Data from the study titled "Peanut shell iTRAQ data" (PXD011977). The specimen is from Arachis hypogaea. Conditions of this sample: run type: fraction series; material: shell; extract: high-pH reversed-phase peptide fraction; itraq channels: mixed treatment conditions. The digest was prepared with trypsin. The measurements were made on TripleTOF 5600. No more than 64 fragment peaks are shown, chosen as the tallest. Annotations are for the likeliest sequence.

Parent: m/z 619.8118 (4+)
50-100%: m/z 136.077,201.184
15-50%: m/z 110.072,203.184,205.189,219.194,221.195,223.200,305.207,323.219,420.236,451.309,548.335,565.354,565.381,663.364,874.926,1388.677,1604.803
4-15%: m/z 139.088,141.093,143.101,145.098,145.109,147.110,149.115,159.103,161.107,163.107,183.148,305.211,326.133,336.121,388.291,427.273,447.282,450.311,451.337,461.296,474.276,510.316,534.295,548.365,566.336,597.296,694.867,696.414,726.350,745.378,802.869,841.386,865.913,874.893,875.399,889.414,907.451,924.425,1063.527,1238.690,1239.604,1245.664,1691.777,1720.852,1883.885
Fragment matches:
136.077	imm. Y
305.211	tag ion
548.335	b2
565.354	y2
663.364	b3
745.378	b10^2+
865.913	b13-H2O^2+
874.926	b13^2+
889.414	b5-H2O
907.451	y13^2+
1063.527	b6
1388.677	b9
1691.777	b12
First choice: K[iTRAQ8plex]DDEDRPIDTDSGYNK[iTRAQ8plex] (0.50); or K[iTRAQ8plex]DDEDRPLDTDSGYNK[iTRAQ8plex] (0.25); or something unlisted (0.25)
I/L variants: identical fragment masses.
Precursor neutral mass: 2475.218 Da